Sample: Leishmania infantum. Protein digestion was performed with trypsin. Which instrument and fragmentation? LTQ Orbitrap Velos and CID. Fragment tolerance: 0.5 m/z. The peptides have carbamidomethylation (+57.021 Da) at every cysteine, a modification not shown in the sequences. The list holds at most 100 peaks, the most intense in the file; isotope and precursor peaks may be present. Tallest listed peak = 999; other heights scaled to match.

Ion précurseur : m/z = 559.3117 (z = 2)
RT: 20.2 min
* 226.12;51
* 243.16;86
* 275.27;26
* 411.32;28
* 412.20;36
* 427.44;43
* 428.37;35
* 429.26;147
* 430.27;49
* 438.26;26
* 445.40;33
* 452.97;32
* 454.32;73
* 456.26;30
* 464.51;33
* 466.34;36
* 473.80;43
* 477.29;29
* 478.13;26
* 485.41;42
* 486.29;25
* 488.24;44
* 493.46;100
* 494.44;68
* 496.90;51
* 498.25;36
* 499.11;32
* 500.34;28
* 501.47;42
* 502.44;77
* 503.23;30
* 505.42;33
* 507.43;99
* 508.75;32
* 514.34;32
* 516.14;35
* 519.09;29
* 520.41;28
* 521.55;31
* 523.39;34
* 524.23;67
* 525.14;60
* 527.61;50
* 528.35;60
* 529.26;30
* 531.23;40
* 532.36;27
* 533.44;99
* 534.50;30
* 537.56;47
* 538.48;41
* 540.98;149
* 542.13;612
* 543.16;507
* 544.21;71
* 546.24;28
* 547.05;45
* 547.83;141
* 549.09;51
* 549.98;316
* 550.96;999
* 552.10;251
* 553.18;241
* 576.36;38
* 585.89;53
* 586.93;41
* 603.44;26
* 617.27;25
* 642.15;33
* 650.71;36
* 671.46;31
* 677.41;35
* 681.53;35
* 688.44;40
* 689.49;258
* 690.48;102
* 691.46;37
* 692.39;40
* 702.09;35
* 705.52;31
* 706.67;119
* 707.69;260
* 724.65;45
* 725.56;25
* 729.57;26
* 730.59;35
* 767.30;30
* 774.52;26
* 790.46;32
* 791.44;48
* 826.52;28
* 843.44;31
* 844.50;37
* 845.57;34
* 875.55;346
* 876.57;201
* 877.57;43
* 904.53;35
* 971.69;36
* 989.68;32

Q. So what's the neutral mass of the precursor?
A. Neutral mass = 2 × (m/z − 1.00728) = 1116.609 Da.

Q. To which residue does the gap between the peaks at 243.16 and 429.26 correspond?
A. Between the peaks lies a gap of 186.10, matching tryptophan (W), for which the residue mass is 186.08.

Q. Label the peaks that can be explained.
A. 275.27 -> y2, 485.41 -> y4, 689.49 -> y6, 875.55 -> y7, 243.16 -> b2, 429.26 -> b3, 576.36 -> b4, 843.44 -> b7, 226.12 -> b2-17, 412.20 -> b3-17, 549.98 -> prec-18^2, 430.27 -> b3 isotope, 690.48 -> y6 isotope, 876.57 -> y7 isotope

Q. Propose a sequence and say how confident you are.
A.
#1 NQWFGPLKK	99%

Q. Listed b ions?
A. b2, b3, b4 and b7.

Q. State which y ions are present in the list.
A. y2, y4, y6 and y7.

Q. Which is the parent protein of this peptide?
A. Putative ribosomal protein L3 (LINJ_32_3320, A4I8D7), residues 384 to 392; it is shared, with other genes numbering 1.